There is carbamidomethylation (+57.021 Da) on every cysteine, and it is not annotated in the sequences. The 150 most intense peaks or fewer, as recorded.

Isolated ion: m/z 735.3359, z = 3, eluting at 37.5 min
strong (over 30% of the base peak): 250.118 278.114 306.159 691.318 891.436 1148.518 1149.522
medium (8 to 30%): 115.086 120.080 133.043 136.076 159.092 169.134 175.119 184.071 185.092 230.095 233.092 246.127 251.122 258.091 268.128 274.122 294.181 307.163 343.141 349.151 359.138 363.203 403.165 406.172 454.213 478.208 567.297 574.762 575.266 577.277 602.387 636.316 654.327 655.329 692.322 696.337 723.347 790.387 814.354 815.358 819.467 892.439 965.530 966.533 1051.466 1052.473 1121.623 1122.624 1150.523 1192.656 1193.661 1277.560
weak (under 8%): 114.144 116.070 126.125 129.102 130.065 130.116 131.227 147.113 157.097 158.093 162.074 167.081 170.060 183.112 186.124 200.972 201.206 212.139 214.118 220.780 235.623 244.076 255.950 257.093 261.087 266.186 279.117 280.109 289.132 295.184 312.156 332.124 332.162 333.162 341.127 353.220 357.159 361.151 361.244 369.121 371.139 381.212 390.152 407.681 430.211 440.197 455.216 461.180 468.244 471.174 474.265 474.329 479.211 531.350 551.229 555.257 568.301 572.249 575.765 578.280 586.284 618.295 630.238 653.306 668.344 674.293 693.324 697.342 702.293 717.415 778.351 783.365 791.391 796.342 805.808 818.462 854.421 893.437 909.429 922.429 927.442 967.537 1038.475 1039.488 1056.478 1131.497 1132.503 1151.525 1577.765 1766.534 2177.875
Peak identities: 175.119 [y1 +R]; 306.159 [y2 +M]; 478.208 [y4 +GD]; 577.277 [y5 +V]; 691.318 [y6 +N]; 790.387 [y7 +V]; 891.436 [y8 +T]; 1051.466 [y9 +C]; 1148.518 [y10 +P]; 574.762 [y10²⁺]; 1277.560 [y11 +E]; 922.429 [y16²⁺]; 274.122 [b2 +WS]; 361.151 [b3 +S]; 555.257 [b5 +PP]; 654.327 [b6 +V]; 814.354 [b7 +C]; 927.442 [b8 +L]; 1056.478 [b9 +E]; 158.093 [y1-NH3]; 289.132 [y2-NH3]; 461.180 [y4-NH3]; 674.293 [y6-NH3]; 1131.497 [y10-NH3]; 343.141 [b3-H2O]; 440.197 [b4-H2O]; 636.316 [b6-H2O]; 796.342 [b7-H2O]; 909.429 [b8-H2O]; 1038.475 [b9-H2O]; 246.127 [a2]; 129.102 [int. VG-CO]; 157.097 [int. VG]; 167.081 [int. SP-H2O]; 185.092 [int. SP]; 186.124 [int. VN-CO]; 214.118 [int. VN]; 230.095 [int. PC-CO]; 258.091 [int. PC]; 294.181 [int. PPV]; 341.127 [int. PCT-H2O]; 357.159 [int. PVC]; 359.138 [int. PCT]; 381.212 [int. SPPV]; 403.165 [int. CLE]; 454.213 [int. PPVC]; 567.297 [int. PPVCL]; 572.249 [int. PCTVN]; 696.337 [int. PPVCLE]; 133.043 [immonium C(cam)]; 159.092 [immonium W]; 295.184 [int. PPV 13C]; 307.163 [y2 13C]; 455.216 [int. PPVC 13C]; 479.211 [y4 13C]; 568.301 [int. PPVCL 13C]; 575.266 [y10²⁺ 13C]; 575.765 [y10²⁺ 13C2]; 578.280 [y5 13C]; 655.329 [b6 13C]; 692.322 [y6 13C]; 693.324 [y6 13C2]; 697.342 [int. PPVCLE 13C]; 791.391 [y7 13C]; 815.358 [b7 13C]; 892.439 [y8 13C]; 893.437 [y8 13C2]; 1052.473 [y9 13C]; 1132.503 [y10-NH3 13C]; 1149.522 [y10 13C]; 1150.523 [y10 13C2]; 1151.525 [y10 13C3]
Proposed sequence: WSSPPVCLEPCTVNVGDMR (prob. 0.98)
Chemical formula: C93H146N26O30S3
Monoisotopic mass: 2202.9860 Da
Matched intensity: 63%
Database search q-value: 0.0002
Neutral mass: 2202.986 Da
Likely also present: NYAGVFTDAGLTLK, charge 2, m/z 735.38; its peaks: 147.113 [y1]; 278.114 [b2]; 349.151 [b3]; 361.244 [y3]; 406.172 [b4]; 474.329 [y4]; 531.350 [y5]; 602.387 [y6]; 717.415 [y7]; 818.462 [y8]; 965.530 [y9]; 1121.623 [y11]; 1192.656 [y12]

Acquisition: Enzymatic digestion was performed using trypsin. Spectra were acquired on Q Exactive.